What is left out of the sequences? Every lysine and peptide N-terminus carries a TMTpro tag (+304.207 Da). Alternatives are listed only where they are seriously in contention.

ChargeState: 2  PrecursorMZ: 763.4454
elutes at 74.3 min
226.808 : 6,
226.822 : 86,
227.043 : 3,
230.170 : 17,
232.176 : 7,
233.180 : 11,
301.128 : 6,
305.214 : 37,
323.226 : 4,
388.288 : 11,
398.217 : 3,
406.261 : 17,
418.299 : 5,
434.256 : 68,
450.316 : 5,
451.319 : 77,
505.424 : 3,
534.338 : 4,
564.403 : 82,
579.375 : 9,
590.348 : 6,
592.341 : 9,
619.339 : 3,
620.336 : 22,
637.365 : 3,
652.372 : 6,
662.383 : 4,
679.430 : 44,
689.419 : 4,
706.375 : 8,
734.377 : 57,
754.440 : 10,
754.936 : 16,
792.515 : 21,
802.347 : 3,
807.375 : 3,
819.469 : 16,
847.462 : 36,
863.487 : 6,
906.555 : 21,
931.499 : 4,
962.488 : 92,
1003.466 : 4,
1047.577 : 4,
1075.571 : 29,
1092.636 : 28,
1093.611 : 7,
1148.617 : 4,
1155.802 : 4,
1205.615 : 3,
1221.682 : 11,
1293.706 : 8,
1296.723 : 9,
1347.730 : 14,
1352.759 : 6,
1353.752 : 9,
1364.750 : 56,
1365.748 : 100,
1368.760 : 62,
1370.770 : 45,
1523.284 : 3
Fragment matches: b5 = 962.488; y2 = 564.403; y1 = 451.319; b1 = 434.256; b3 = 734.377; y3 = 679.430; cleaved tag = 305.214; b4 = 847.462; b6 = 1075.571; y6 = 1092.636; b2 = 620.336; y4 = 792.515; y5 = 906.555; a1 = 406.261; p-NH3 2+ = 754.936; a4 = 819.469; p-H2O 2+ = 754.440; a2 = 592.341; int(WN) = 301.128; a6 = 1047.577
Peptide matches:
1. EWNIDLK, 99%
Elemental formula: C58[13C]14H114N12[15N]4O19
Precursor mass error: -2.3 ppm
Intensity explained: 55%
Taxon: Bdellovibrio bacteriovorus
Neutral mass: 1524.876 Da

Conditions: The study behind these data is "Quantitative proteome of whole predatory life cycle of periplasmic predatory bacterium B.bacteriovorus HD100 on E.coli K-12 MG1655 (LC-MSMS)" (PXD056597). Source organism: Bdellovibrio bacteriovorus HD100. Sample details: strain: HD100 and K-12 MG1655; material: cell pellet; genotype: wild type; medium: Ca/HEPES buffer. For digestion, trypsin was used. The experiment used Orbitrap Fusion Lumos as its mass spectrometer.